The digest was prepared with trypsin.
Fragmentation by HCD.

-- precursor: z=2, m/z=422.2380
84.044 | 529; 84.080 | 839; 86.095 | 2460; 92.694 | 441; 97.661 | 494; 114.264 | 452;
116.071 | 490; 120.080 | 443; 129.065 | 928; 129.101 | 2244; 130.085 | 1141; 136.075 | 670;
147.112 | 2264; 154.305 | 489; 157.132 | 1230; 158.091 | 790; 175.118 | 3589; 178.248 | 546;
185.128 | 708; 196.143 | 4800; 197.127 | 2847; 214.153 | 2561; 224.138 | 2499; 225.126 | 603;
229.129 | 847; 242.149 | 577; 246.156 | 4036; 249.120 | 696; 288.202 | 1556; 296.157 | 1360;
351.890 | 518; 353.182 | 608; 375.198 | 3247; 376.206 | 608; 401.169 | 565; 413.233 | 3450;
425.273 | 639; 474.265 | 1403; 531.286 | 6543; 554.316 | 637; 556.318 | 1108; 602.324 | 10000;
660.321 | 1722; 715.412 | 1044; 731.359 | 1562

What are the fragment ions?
[(84.044, "imm. E-H2O"), (86.095, "imm. L/I"), (129.065, "int(AG)"), (157.132, "int(LA-CO)"), (158.091, "y1-NH3"), (175.118, "y1"), (185.128, "int(LA)"), (214.153, "a2"), (224.138, "b2-H2O"), (225.126, "b2-NH3"), (229.129, "y2-NH3"), (242.149, "b2"), (246.156, "y2"), (296.157, "b3-NH3"), (353.182, "b4-NH3"), (375.198, "y3"), (413.233, "prec-H2O 2+"), (474.265, "y4"), (531.286, "y5"), (602.324, "y6"), (715.412, "y7")]

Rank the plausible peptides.
QLAGVEAR
P(correct): 99%